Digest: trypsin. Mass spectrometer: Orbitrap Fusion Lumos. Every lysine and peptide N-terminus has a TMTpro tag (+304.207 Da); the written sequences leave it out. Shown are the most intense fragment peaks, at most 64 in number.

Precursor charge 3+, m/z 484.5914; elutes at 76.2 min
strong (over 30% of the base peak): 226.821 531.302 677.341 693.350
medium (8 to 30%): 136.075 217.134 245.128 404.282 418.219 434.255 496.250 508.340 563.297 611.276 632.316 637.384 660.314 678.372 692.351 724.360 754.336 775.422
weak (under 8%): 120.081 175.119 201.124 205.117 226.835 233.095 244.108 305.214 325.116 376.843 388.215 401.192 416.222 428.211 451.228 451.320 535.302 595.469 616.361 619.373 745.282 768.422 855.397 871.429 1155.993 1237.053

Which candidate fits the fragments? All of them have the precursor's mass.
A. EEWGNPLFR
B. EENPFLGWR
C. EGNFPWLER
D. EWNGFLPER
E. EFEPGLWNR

The answer is B. Matched b and y ions per candidate: 3 for A, 9 for B, 2 for C, 2 for D and 3 for E.

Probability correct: 99%
Peak identities:
m/z 120.08: immonium F
m/z 175.12: y1
m/z 305.21: cleaved tag
m/z 388.22: y6^2
m/z 401.19: y3-17
m/z 418.22: y3
m/z 434.26: b1
m/z 531.30: y4
m/z 535.30: a2
m/z 563.30: b2
m/z 660.31: b3-17
m/z 677.34: b3
m/z 678.37: y5
m/z 775.42: y6